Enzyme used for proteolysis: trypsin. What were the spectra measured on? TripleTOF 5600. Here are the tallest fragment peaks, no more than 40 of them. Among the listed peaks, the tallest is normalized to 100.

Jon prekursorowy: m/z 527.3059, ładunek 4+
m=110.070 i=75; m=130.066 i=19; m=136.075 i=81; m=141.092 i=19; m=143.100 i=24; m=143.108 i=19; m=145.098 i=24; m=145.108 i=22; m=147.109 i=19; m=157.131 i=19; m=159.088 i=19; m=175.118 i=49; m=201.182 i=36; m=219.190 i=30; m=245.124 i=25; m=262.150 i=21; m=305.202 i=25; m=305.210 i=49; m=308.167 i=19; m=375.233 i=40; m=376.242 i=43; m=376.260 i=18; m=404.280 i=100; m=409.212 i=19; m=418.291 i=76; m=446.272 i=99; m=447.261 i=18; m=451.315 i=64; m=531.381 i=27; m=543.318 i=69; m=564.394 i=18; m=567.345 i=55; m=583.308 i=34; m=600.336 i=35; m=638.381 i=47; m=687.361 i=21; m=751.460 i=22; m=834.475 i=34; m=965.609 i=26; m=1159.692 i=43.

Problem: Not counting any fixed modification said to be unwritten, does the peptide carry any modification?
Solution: Yes, this peptide carries an iTRAQ 8-plex tag on the N-terminus.

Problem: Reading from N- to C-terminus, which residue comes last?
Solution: Arginine, written R.

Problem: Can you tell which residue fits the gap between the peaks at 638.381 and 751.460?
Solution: Observed difference: 113.079. Matching residue: leucine or isoleucine (L/I). Residue mass: 113.084.

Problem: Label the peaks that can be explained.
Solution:
H immonium: 110.070
Y immonium: 136.075
y1: 175.118
y2-NH3: 245.124
y2: 262.150
cleaved tag: 305.210
y3: 375.233
b1: 404.280
y8-NH3^2+: 409.212
y4: 446.272
y5: 543.318
b2: 567.345
y6: 600.336
b3: 638.381
b4: 751.460
b6: 965.609
b8: 1159.692

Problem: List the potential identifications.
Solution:
* (itraq8)-VYAILTHGIFSGPAISR	99%

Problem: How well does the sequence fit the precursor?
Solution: The computed m/z is 527.3058; the error is therefore +0.2 ppm.

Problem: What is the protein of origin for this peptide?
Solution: ribose-phosphate diphosphokinase (PRPS2, A0ABI7VWH9), residues 245 to 261 (not unique: other genes encoding it, 1).

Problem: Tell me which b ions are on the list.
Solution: b1, b2, b3, b4, b6 and b8.

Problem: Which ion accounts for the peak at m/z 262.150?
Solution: Peak at m/z 262.150, assigned y2: the last 2 residues (SR), charge 1+.